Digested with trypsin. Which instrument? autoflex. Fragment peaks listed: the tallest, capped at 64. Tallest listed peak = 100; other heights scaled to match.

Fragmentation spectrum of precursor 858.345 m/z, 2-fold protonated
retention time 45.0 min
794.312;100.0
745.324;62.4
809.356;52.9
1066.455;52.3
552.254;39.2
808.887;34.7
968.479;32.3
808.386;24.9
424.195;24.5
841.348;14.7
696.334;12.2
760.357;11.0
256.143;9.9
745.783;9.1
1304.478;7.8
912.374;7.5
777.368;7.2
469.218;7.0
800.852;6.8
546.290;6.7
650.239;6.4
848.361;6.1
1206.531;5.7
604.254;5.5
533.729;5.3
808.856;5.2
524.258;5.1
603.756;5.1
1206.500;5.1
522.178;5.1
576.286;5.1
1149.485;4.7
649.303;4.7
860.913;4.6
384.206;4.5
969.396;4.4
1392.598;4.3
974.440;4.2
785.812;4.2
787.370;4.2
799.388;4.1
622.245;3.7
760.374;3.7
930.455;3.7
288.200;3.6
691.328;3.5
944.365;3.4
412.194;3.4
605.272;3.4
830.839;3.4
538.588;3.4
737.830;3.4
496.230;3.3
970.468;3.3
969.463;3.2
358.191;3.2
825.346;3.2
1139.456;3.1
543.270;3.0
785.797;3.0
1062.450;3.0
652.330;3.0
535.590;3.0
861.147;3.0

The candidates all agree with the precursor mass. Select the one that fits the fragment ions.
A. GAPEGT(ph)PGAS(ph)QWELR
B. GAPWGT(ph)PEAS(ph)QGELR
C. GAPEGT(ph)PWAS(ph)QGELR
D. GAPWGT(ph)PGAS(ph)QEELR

D fits best. The number of matched b and y ions is 3 for A, 10 for B, 3 for C and 13 for D.

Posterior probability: 99%
Peak labels:
288.200 y2+
412.194 b4+
469.218 b5+
533.729 y9++
546.290 y4+
552.254 b6-H3PO4+
603.756 y11-H3PO4++
604.254 y11-H3PO4++ M+1
649.303 b7-H3PO4+
650.239 b6+
745.324 y13-H3PO4++
745.783 y12++
777.368 b9-H3PO4+
785.797 y13-NH3++
794.312 y13++
809.356 precursor-H3PO4++
841.348 y6+
912.374 y7+
944.365 b10-H3PO4+
968.479 y9-H3PO4+
969.396 y8+
1066.455 y9+
1149.485 y10-H3PO4+
1206.500 y11-H3PO4+
1304.478 y11+
1392.598 y12-H3PO4+